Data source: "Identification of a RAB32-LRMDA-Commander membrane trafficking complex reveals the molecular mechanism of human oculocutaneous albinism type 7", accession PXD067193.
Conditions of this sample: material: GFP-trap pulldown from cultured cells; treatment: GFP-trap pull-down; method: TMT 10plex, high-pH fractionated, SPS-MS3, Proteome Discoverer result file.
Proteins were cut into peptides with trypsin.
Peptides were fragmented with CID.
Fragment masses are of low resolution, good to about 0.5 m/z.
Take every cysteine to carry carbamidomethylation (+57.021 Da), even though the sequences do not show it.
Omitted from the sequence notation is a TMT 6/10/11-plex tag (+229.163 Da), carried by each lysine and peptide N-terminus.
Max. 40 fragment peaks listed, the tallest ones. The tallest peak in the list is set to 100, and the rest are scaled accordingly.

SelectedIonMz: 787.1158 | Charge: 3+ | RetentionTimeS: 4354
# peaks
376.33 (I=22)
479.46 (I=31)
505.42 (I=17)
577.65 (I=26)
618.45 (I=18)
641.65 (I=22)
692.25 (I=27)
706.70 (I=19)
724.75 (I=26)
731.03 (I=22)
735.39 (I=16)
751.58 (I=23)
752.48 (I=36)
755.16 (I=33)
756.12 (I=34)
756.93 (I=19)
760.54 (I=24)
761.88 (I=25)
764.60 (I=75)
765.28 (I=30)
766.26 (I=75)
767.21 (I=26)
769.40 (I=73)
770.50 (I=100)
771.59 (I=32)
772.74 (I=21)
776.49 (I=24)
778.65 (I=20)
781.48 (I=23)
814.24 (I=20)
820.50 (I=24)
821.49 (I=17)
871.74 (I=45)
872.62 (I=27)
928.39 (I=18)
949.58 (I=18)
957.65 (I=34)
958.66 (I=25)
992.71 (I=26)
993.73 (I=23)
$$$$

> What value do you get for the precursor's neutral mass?
2358.326 Da, obtained as 3 × (m/z − 1.00728).

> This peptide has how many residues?
15 residues long.

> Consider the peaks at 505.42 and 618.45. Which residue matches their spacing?
A difference of 113.03 is observed; it matches leucine or isoleucine (L/I), residue mass 113.08.

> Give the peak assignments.
376.33 y1 +K, 505.42 y2 +E, 618.45 y3 +L, 820.50 y5 +SD, 949.58 y6 +E, 957.65 b5, 479.46 b5++, 577.65 b7++ +PV, 641.65 b8++ +Q, 770.50 b10++ +EE, 814.24 b11++ +S, 871.74 b12++ +D, 928.39 b13++ +L, 992.71 b14++ +E, 769.40 b3-H2O, 781.48 precursor-H2O+++, 958.66 b5 iso1

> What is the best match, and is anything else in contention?
KEAVAPVQEESDLEK [secure, 99%]